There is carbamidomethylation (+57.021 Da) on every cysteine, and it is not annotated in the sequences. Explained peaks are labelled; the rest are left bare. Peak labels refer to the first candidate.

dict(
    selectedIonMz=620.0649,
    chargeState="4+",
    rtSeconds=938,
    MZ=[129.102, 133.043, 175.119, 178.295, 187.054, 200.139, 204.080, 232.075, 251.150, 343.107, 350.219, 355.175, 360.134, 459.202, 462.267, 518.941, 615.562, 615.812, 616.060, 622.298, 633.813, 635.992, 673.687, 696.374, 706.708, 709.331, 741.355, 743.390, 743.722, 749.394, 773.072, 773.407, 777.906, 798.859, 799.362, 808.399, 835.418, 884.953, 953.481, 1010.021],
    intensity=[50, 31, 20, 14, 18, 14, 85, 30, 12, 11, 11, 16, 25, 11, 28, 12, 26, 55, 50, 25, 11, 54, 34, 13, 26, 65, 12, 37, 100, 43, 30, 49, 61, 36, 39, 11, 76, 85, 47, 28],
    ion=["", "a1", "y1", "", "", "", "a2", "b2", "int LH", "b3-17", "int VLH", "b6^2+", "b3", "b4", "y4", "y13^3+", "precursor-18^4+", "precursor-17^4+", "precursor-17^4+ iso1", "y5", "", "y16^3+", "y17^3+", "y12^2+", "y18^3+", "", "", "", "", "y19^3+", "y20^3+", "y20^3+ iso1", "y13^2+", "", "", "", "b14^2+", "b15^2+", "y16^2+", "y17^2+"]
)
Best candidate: CAQVLHVDYGRKELVSCSSLR [99%]
PTMs: only the fixed ones | Mass error: -0.4 ppm | Backbone bonds with an ion: 13 of 20 | From protein: Tudor domain-containing protein 6 (Tdrd6, P61407) | Position in protein: 339-359 | Observed mass: 2476.230 Da | Residues the ladder does not order: V7-D8, G10-L14, S18-L20

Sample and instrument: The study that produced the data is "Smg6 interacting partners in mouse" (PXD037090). The biological material was derived from Mus musculus. Recorded for this sample: material: chromatoid body from testis; genotype: control (Smg6 floxed, Ngn3-Cre negative); extract: DDX4 immunoprecipitation (chromatoid body isolation). Protease: trypsin. Instrument and fragmentation method: LTQ Orbitrap Elite, HCD.